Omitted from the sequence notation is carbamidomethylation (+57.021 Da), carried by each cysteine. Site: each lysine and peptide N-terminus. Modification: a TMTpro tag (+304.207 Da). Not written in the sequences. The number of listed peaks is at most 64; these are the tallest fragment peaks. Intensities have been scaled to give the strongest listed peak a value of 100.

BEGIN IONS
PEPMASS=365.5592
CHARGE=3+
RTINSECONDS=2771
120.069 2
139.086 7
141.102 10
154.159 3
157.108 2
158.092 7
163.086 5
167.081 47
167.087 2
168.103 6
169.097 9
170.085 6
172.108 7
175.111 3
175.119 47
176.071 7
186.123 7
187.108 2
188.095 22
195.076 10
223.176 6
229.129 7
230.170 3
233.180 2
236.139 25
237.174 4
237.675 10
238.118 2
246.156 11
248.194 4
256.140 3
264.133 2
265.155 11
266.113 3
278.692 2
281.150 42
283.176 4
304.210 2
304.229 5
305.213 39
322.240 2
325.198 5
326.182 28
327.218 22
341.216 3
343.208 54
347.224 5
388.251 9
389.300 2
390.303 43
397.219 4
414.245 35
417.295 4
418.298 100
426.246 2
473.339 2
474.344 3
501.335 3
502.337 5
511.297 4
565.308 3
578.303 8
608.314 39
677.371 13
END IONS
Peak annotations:
y1: 175.119
y2: 246.156
y3: 343.208
y3^2+: 172.108
y4: 414.245
y5: 511.297
y7: 677.371
b1: 418.298
y1-H2O: 157.108
y1-NH3: 158.092
y2-NH3: 229.129
y3-H2O: 325.198
y3-NH3: 326.182
y4-NH3: 397.219
a1: 390.303
internal-PS(-h2o)-CO: 139.086
internal-PA-CO: 141.102
internal-PS(-h2o): 167.081
internal-PA: 169.097
internal-S(-h2o)PA: 238.118
internal-PS(-h2o)P: 264.133
intact tag: 305.213
Peptide call: LPS(-h2o)PAPAR
Conf.: very likely, 90%
Other candidates: none
Mods: dehydration on S3
Calculated mass: 1093.6569 Da
Precursor mass error: -1.0 ppm
Intensity explained: 61%
Bond coverage: 6 of 7
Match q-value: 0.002
Order not shown by the fragments: P2-S3

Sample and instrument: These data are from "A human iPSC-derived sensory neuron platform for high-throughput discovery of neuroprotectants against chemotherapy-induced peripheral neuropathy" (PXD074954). Sampled organism(s): Homo sapiens. Experimental condition: run type: fraction series; extract: Fe-NTA phosphopeptide enrichment; fraction: 6. The proteins had been digested by trypsin. The peptide ions were fragmented by HCD; the mass spectrometer was Orbitrap Ascend.